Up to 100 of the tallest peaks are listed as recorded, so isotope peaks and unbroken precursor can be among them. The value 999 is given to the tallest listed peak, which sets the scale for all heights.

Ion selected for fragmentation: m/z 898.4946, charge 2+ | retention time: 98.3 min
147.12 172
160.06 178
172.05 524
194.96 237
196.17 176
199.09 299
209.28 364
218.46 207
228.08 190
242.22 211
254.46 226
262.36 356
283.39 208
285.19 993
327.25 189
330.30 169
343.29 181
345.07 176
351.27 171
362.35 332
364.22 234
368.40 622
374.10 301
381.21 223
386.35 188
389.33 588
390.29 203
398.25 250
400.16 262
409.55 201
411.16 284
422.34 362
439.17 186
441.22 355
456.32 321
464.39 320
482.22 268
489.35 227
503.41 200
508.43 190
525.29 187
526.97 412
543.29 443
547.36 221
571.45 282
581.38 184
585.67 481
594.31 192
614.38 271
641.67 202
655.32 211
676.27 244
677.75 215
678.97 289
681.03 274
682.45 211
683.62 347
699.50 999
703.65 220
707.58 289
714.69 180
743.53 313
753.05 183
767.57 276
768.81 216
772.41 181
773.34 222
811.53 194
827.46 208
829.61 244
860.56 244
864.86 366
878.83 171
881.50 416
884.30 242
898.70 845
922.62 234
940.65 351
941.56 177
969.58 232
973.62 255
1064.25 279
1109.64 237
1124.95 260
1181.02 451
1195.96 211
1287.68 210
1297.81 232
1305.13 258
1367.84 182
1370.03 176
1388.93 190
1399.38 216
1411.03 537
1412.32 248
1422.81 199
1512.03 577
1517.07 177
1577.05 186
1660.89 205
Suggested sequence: NGLTIDEIIQNPVIEK
Confidence: 0.99
Next best: none close
Modified residues: none | Precursor error: +1.1 ppm | Matched intensity: 30% | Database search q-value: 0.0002 | Protein match: V-type ATP synthase alpha chain (atpA, Q9RWG8) | Neutral mass: 1794.975 Da | Residues whose order the peaks leave open: N1-G2, P12-V13, I14-E15
Peak annotations: 699.50 y6, 285.19 b3, 368.40 b4-H2O, 389.33 y3, 1512.03 y13, 1411.03 y12, 172.05 b2, 585.67 y5, 940.65 y8, 743.53 b7, 614.38 b6, 482.22 b5-NH3, 922.62 y8-H2O, 969.58 b9, 1297.81 y11, 682.45 y6-NH3, 827.46 y7, 390.29 y3 isotope, 386.35 b4, 941.56 y8 isotope, 147.12 y1

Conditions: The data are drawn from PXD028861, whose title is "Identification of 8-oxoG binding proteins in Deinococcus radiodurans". The sample originates from Deinococcus radiodurans R1 = ATCC 13939 = DSM 20539. Experimental condition: strain: R1 (ATCC 13939); material: whole-cell lysate; genotype: wild type; treatment: 8-oxoG-modified RNA bait; medium: TGY; time: harvested at OD600 0.8; extract: RNA affinity pull-down eluate. Digestion was done with trypsin. Precursors were fragmented using HCD. Fragment masses are of low resolution, good to about 0.5 m/z.